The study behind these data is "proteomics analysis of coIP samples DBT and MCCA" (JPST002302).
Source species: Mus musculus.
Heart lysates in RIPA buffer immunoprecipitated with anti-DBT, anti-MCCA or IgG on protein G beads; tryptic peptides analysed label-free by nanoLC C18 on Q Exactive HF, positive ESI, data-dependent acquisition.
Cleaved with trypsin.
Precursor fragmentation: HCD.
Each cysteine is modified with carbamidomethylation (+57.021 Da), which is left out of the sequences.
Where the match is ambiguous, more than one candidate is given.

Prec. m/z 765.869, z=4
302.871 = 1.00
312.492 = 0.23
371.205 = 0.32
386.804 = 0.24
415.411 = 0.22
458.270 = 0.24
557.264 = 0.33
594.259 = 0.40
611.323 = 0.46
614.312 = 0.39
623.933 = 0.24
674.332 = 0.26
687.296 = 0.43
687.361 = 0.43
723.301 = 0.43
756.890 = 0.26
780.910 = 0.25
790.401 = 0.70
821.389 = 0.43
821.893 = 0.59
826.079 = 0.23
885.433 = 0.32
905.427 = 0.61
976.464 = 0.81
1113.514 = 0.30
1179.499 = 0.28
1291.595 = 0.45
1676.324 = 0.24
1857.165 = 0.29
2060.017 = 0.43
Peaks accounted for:
* 458.270 = y4
* 790.401 = y8
* 905.427 = y9 +N(deam)
* 976.464 = y10 +A
* 1113.514 = y11 +H
* 557.264 = y11^2+
* 821.389 = y17^2+
* 885.433 = y18^2+ +K
* 594.259 = b5
* 723.301 = b6 +E
* 821.893 = y17^2+ 13C
Possible peptides:
- AQEHQEPAESALKGETGALHAN(deam)TSGSPSVR (90%)
PTMs: deamidation on N22; Theoretical neutral mass: 3059.4544 Da; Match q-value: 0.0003; Taxon: Mus musculus